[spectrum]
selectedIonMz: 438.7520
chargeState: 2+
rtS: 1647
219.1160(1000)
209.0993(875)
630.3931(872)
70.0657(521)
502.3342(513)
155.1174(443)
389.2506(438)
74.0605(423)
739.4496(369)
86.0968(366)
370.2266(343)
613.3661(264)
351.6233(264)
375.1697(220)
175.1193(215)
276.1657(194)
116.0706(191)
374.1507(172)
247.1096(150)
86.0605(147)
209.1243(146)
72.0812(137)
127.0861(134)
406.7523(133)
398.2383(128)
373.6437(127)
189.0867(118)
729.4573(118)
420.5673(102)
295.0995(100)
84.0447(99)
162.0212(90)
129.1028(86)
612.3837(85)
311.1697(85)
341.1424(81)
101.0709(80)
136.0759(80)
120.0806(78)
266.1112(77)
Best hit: M[Oxidation]VQILTR - 0.99
Modifications: oxidation on M1
Chemical formula: C37H69N11O11S
Intensity explained: 54%
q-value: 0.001
Protein match: Counting factor 60 (cf60, Q54PR9)
Position in protein: 46-52
Neutral mass: 875.489 Da
Fragment matches: 72.0812 imm V, 74.0605 imm T, 84.0447 imm Q-NH3, 86.0968 imm L/I, 101.0709 imm Q, 175.1193 y1, 219.1160 a2, 247.1096 b2, 276.1657 y2, 311.1697 b3-CH4SO, 375.1697 b3, 389.2506 y3, 406.7523 prec-CH4SO(2+), 502.3342 y4, 612.3837 y5-H2O, 613.3661 y5-NH3, 630.3931 y5, 729.4573 y6

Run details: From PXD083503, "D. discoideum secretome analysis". Species: Dictyostelium discoideum. The study asks which proteins starved Dictyostelium discoideum amoebae secrete, to list candidate bacteriolytic effectors acting against Pseudomonas aeruginosa. Secreted proteins from a cell-free supernatant of starved cells were identified by LC-MS/MS in a single run. Cells starved 6 h at 50 million cells/mL in phosphate buffer-sorbitol with CaCl2; supernatant cleared by successive centrifugations and 0.22 µm filtration; proteins identified by ESI-LC-MS/MS on a Q Exactive. Sample details: material: culture supernatant (secretome); treatment: starvation; time: 6 h; medium: phosphate buffer-sorbitol with 100 µM CaCl2. Proteolytic enzyme: trypsin. Recorded on Q Exactive.